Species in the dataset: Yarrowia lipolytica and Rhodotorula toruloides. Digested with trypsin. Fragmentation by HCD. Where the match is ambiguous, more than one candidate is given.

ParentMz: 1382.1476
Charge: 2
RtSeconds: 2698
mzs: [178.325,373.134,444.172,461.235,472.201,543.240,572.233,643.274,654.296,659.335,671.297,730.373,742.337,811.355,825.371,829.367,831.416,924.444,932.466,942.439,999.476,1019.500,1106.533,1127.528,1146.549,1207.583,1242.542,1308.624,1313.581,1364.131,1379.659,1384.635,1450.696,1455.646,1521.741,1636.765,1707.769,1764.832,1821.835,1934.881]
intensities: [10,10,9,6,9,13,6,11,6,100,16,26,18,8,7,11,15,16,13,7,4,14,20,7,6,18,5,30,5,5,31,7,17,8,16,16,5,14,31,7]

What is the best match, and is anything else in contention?
VDDAAAQASLGGADAAATTSSTTAPTGDAAK
Certainty: confident, 99%

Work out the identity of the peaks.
{"y7+": 659.335, "y21+": 1821.835, "y15+": 1379.659, "y14+": 1308.624, "y8+": 730.373, "y12+": 1106.533, "y13+": 1207.583, "b8+": 742.337, "y16+": 1450.696, "b7+": 671.297, "b10-H2O+": 924.444, "y18+": 1636.765, "y17+": 1521.741, "y9+": 831.416, "y20+": 1764.832, "y11+": 1019.500, "y10+": 932.466, "b6+": 543.240, "b9+": 829.367, "internal DDAA": 373.134, "b5+": 472.201, "b9-H2O+": 811.355, "b16+": 1384.635, "b13+": 1127.528, "b10+": 942.439, "y5+": 461.235, "y26++": 1146.549, "b15+": 1313.581, "b14+": 1242.542, "b11+": 999.476}

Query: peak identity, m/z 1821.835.
That's y21+ at m/z 1821.835, in other words the last 21 residues (GGADAAATTSSTTAPTGDAAK), charge 1+.